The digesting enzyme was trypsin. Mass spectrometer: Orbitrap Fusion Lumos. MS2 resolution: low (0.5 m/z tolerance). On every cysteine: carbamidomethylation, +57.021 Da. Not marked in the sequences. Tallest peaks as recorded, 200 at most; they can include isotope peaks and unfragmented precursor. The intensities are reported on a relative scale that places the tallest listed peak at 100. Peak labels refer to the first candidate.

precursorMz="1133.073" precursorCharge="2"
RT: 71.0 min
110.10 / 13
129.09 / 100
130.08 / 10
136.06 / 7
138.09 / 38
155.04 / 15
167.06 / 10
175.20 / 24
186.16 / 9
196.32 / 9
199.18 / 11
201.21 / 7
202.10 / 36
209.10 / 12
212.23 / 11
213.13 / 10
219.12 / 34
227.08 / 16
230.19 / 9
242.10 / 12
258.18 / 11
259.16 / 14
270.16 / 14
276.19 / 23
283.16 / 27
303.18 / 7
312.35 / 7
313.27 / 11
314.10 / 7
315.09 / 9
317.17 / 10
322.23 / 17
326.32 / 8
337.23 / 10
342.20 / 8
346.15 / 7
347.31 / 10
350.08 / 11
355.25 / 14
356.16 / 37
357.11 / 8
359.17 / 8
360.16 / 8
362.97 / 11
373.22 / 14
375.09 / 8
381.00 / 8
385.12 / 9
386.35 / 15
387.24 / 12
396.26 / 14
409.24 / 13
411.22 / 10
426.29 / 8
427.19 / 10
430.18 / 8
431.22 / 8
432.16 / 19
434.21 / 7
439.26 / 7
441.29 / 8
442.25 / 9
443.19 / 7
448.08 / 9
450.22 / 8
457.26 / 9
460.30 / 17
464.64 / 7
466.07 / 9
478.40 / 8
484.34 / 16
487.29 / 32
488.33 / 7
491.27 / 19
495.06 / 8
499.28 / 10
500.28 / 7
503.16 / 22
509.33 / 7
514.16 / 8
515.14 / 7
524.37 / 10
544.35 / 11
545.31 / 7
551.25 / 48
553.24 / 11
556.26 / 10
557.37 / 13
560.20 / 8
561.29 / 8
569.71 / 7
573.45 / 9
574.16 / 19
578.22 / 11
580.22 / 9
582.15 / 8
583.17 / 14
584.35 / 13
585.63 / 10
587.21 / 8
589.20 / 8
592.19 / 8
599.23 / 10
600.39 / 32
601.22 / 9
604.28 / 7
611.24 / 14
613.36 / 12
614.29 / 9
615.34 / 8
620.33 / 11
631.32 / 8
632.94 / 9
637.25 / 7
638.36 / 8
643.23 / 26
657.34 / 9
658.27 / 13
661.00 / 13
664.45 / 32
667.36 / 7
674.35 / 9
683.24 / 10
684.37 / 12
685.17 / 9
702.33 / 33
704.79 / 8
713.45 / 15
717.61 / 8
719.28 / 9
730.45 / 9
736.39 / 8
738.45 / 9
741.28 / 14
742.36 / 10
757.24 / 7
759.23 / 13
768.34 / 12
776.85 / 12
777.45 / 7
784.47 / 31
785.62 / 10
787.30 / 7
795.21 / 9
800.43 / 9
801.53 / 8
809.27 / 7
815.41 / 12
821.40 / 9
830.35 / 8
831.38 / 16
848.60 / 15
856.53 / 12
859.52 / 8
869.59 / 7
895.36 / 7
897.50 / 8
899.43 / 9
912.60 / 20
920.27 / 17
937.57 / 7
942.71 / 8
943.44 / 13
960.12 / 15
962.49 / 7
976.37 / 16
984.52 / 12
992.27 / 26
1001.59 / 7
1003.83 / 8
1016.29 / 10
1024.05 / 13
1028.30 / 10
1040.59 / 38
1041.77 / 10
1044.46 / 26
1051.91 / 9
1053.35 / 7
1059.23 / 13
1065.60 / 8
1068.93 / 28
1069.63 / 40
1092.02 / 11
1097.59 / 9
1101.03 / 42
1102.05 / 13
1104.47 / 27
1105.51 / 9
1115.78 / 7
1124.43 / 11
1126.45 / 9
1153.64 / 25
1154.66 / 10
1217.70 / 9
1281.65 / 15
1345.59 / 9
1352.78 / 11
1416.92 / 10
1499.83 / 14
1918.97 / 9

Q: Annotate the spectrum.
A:
mz,ion
175.20,y1
201.21,b2-H2O
219.12,b2
322.23,y2
347.31,b3
426.29,b4-H2O
427.19,b4-NH3
450.22,y3
551.25,y4
556.26,b5-NH3
600.39,y10-H2O++
664.45,y5
674.35,a6
684.37,b6-H2O
702.33,b6
777.45,y6
821.40,a7
831.38,b7-H2O
848.60,y7
960.12,y16++
1024.05,y17++
1097.59,y18++
1104.47,y9
1105.51,y9 isotope
1217.70,y10
1416.92,y12
1918.97,y16

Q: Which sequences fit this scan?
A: AM[Oxidation]KPEEFAQIQQAIITQM[Oxidation]R, 0.99